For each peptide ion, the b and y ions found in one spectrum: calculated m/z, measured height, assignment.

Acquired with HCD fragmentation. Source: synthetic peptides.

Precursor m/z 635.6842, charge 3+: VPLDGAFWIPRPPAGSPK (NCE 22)
197.13	37 "b2"
244.17	7 "y2"
310.21	7 "b3"
425.24	11 "b4"
510.30	7 "y10(2+)"
626.85	11 "b11(2+)"
676.88	19 "y12(2+)"
740.91	33 "y14(2+)"
798.42	78 "y15(2+)"
831.44	7 "b16(2+)"
854.96	100 "y16(2+)"
903.49	33 "y17(2+)"
906.52	7 "y9"

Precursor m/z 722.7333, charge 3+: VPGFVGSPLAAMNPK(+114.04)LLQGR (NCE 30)
175.12	2 "y1"
197.13	4 "b2"
232.14	13 "y2"
254.15	3 "b3"
360.20	13 "y3"
401.22	14 "b4"
463.28	100 "y7(2+)"
473.28	21 "y4"
500.29	6 "b5"
520.30	13 "y8(2+)"
557.31	2 "b6"
585.82	2 "y9(2+)"
586.37	22 "y5"
621.34	3 "y10(2+)"
644.34	7 "b7"
656.86	2 "y11(2+)"
761.93	10 "y13(2+)"
805.45	2 "y14(2+)"
828.51	7 "y6"
833.96	6 "y15(2+)"
854.48	13 "b9"
883.49	4 "y16(2+)"
925.56	71 "y7"
985.54	3 "y18(2+)"
996.55	22 "b11"
1034.06	1 "y19(2+)"
1039.60	21 "y8"
1127.59	5 "b12"
1170.64	7 "y9"
1241.68	10 "y10"
1312.72	3 "y11"
1522.85	2 "y13"

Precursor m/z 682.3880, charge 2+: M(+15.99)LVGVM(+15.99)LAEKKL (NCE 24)
132.10	2 "y1"
260.20	38 "y2"
261.13	74 "b2"
360.20	100 "b3"
388.29	34 "y3"
417.22	10 "b4"
502.79	3 "y9(2+)"
516.29	12 "b5"
517.33	12 "y4"
552.33	35 "y10(2+)"
588.37	12 "y5"
608.87	5 "y11(2+)"
616.84	69 "b11(2+)"
663.32	5 "b6"
701.46	9 "y6"
776.40	6 "b7"
847.44	9 "b8"
848.49	19 "y7"
947.56	7 "y8"
976.48	16 "b9"
1004.58	76 "y9"
1103.65	43 "y10"
1216.73	3 "y11"

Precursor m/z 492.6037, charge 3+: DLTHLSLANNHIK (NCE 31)
147.11	33 "y1"
199.13	2 "y3(2+)"
229.12	35 "b2"
234.12	2 "b4(2+)"
256.15	4 "y4(2+)"
260.20	30 "y2"
313.17	13 "y5(2+)"
330.17	6 "b3"
334.17	13 "b6(2+)"
348.69	26 "y6(2+)"
397.26	22 "y3"
405.24	13 "y7(2+)"
448.75	7 "y8(2+)"
467.22	30 "b4"
505.29	11 "y9(2+)"
511.30	31 "y4"
573.82	46 "y10(2+)"
580.31	35 "b5"
608.81	13 "b11(2+)"
624.35	76 "y11(2+)"
625.34	100 "y5"
667.34	96 "b6"
680.89	17 "y12(2+)"
696.38	100 "y6"
780.43	30 "b7"
809.46	22 "y7"
851.46	19 "b8"
896.49	52 "y8"
965.51	4 "b9"
1009.58	44 "y9"
1079.55	11 "b10"

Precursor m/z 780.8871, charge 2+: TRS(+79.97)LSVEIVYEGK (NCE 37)
147.11	41 "y1"
204.13	100 "y2"
258.16	10 "b2"
333.18	35 "y3"
425.15	7 "b3"
427.19	5 "b7(2+)"
496.24	56 "y4"
595.31	17 "y5"
708.39	7 "y6"
724.34	4 "b6"
853.38	63 "b7"
966.47	46 "b8"
1065.53	28 "b9"
1357.64	6 "b11"

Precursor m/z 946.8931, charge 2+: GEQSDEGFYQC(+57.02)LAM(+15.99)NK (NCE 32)
147.11	7 "y1"
187.07	64 "b2"
261.16	43 "y2"
315.13	51 "b3"
402.16	12 "b4"
408.19	82 "y3"
479.23	100 "y4"
517.19	12 "b5"
592.31	46 "y5"
646.23	8 "b6"
752.34	75 "y6"
880.40	47 "y7"
1043.46	91 "y8"
1190.53	28 "y9"
1247.55	79 "y10"
1376.60	25 "y11"
1491.62	28 "y12"
1578.66	24 "y13"

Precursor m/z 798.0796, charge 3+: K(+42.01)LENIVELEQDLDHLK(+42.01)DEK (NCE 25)
147.11	2 "y1"
276.16	11 "y2"
284.20	24 "b2"
391.18	3 "y3"
406.22	1 "y6(2+)"
413.24	11 "b3"
520.27	2 "y8(2+)"
527.28	5 "b4"
561.29	2 "y4"
640.37	13 "b5"
641.82	2 "y10(2+)"
674.37	3 "y5"
706.34	4 "y11(2+)"
739.43	3 "b6"
762.88	8 "y12(2+)"
811.43	3 "y6"
827.40	19 "y13(2+)"
868.48	3 "b7"
876.94	53 "y14(2+)"
926.46	4 "y7"
933.48	12 "y15(2+)"
990.50	31 "y16(2+)"
1039.54	2 "y8"
1055.02	100 "y17(2+)"
1059.04	10 "b17(2+)"
1111.56	15 "y18(2+)"
1154.57	3 "y9"
1282.63	1 "y10"
1411.67	1 "y11"

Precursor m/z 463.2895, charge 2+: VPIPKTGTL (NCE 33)
132.10	2 "y1"
197.13	20 "b2"
233.15	1 "y2"
308.69	4 "y6(2+)"
310.21	2 "b3"
391.22	3 "y4"
413.76	5 "y8(2+)"
519.31	4 "y5"
616.37	100 "y6"
729.45	9 "y7"
826.50	4 "y8"

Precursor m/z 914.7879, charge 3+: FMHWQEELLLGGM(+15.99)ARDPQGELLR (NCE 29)
175.12	12 "y1"
279.12	4 "b2"
401.29	5 "y3"
416.18	100 "b3"
577.82	4 "y10(2+)"
587.35	2 "y5"
602.25	23 "b4"
679.85	4 "y12(2+)"
708.36	16 "y13(2+)"
715.41	2 "y6"
730.31	11 "b5"
764.90	14 "y14(2+)"
812.46	70 "y7"
821.44	9 "y15(2+)"
859.36	5 "b6"
877.98	11 "y16(2+)"
927.49	2 "y8"
942.50	9 "y17(2+)"
965.95	12 "b16(2+)"
988.40	5 "b7"
1007.03	25 "y18(2+)"
1071.05	38 "y19(2+)"
1101.48	5 "b8"
1164.09	45 "y20(2+)"
1214.57	7 "b9"
1232.62	7 "y21(2+)"
1327.65	4 "b10"